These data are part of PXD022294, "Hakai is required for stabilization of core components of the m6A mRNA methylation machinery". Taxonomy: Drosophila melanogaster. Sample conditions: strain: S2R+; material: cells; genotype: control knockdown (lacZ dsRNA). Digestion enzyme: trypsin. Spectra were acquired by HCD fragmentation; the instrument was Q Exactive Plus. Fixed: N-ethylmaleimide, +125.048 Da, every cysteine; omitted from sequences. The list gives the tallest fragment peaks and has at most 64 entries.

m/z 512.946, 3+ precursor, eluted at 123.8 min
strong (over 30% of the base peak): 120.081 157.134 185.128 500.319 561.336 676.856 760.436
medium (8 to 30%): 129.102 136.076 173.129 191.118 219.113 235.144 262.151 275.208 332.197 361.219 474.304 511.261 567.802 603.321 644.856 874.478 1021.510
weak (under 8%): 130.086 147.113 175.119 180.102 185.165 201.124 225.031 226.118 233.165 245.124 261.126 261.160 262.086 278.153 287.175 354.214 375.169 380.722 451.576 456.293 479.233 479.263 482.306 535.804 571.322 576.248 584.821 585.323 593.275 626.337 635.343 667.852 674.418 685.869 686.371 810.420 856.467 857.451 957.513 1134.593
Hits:
1. ALFALM[Oxidation]NPYPQKK (99%)
Formula: C72H113N17O18S | Calculated mass: 1535.8170 Da | Share of listed intensity explained: 77% | Bond coverage: 9 of 12 | Protein: Hypoxia up-regulated protein 1 (Grp170, O46067) | Residues: 450-462 | Species: Drosophila melanogaster | Measured neutral mass: 1535.816 Da | Residues whose order the peaks leave open: A1-L2, P8-Y9, P10-Q11
Assigned peaks: 147.113 (y1), 275.208 (y2), 500.319 (y4), 760.436 (y6), 380.722 (y6^2), 874.478 (y7), 1021.510 (y8), 511.261 (y8^2), 1134.593 (y9), 567.802 (y9^2), 603.321 (y10^2), 676.856 (y11^2), 451.576 (y11^3), 185.128 (b2), 332.197 (b3), 129.102 (y1-H2O), 130.086 (y1-NH3), 482.306 (y4-H2O), 857.451 (y7-NH3), 957.513 (y8-CH4SO), 479.263 (y8-CH4SO^2), 535.804 (y9-CH4SO^2), 571.322 (y10-CH4SO^2), 644.856 (y11-CH4SO^2), 157.134 (a2), 191.118 (int FA-CO), 219.113 (int FA), 226.118 (int PQ), 233.165 (int LF-CO), 261.126 (int LM[Oxidation]), 261.160 (int LF), 262.086 (int M[Oxidation]N), 354.214 (int PQK), 375.169 (int LM[Oxidation]N), 479.233 (int FALM[Oxidation]), 120.081 (imm(F)), 136.076 (imm(Y))